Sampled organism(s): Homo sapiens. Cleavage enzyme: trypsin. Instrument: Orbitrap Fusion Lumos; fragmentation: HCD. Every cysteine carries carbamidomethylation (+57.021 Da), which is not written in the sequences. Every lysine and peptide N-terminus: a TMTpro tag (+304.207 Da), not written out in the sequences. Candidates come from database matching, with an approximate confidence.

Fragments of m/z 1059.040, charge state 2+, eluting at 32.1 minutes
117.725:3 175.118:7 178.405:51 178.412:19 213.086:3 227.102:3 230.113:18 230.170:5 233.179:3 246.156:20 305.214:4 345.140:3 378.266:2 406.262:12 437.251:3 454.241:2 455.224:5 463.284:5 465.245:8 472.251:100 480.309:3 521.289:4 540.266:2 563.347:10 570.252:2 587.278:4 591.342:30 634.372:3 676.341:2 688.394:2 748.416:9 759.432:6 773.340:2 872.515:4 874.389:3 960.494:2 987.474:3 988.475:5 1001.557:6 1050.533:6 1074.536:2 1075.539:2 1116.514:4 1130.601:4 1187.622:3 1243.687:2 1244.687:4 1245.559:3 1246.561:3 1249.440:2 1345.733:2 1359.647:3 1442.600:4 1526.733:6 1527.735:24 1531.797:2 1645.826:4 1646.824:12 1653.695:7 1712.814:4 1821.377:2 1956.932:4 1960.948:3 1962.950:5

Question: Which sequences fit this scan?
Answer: TGQPALEELTGEDPEAR
Probability correct: 0.99

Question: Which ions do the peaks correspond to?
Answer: 175.118 (y1), 213.086 (internal DP), 227.102 (internal PE), 246.156 (y2), 305.214 (whole tag), 378.266 (a1), 406.262 (b1), 454.241 (y4-H2O), 455.224 (y4-NH3), 463.284 (b2), 472.251 (y4), 540.266 (internal PALEE), 563.347 (a3), 570.252 (y5-NH3), 587.278 (y5), 591.342 (b3), 688.394 (b4), 759.432 (b5), 773.340 (y7), 872.515 (b6), 874.389 (y8), 987.474 (y9), 1001.557 (b7), 1050.533 (precursor-NH3²⁺), 1116.514 (y10), 1130.601 (b8), 1243.687 (b9), 1245.559 (y11), 1246.561 (y11 13C), 1526.733 (y14), 1645.826 (b13)

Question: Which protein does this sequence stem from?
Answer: Neuron navigator 2 (NAV2, Q8IVL1), residues 729 to 745.

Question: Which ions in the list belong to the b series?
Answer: b1, b2, b3, b4, b5, b6, b7, b8, b9 and b13.

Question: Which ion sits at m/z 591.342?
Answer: m/z 591.342 is due to b3, that is, the first 3 residues (TGQ), charge 1+.

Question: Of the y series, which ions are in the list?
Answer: y1, y2, y4, y5, y7, y8, y9, y10, y11 and y14.